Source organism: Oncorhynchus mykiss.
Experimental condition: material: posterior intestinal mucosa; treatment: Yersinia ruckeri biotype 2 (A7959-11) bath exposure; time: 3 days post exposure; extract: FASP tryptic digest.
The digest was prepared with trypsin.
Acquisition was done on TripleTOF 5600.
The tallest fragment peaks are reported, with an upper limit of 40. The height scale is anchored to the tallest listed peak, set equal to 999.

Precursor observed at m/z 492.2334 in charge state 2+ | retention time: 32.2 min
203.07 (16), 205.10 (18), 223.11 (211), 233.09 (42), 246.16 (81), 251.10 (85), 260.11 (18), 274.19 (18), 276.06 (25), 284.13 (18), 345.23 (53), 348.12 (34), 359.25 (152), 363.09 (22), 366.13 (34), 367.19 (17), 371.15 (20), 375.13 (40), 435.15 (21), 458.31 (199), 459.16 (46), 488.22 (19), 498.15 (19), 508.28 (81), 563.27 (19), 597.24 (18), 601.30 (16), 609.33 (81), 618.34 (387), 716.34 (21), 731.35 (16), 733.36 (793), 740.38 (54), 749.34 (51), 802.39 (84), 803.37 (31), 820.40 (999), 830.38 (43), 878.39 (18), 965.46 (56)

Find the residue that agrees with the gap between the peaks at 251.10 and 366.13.
Observed 115.03, residue mass 115.03, matched to aspartate (D).

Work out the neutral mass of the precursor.
Computed: 982.452 Da. Method: (m/z − 1.00728) × 2.

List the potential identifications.
YSDC[Carbamidomethyl]VLAR, probability 99%

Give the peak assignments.
- internal SD, 203.07
- a2, 223.11
- b2-H2O, 233.09
- y2, 246.16
- b2, 251.10
- b3-H2O, 348.12
- y3, 359.25
- b3, 366.13
- y6 2+, 367.19
- y4, 458.31
- internal DC[Carbamidomethyl]VL, 488.22
- y5, 618.34
- y6-NH3, 716.34
- y6, 733.36
- y7-H2O, 802.39
- y7-NH3, 803.37
- y7, 820.40

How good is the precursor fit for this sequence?
Theoretical m/z 492.2344; mass error -2.0 ppm.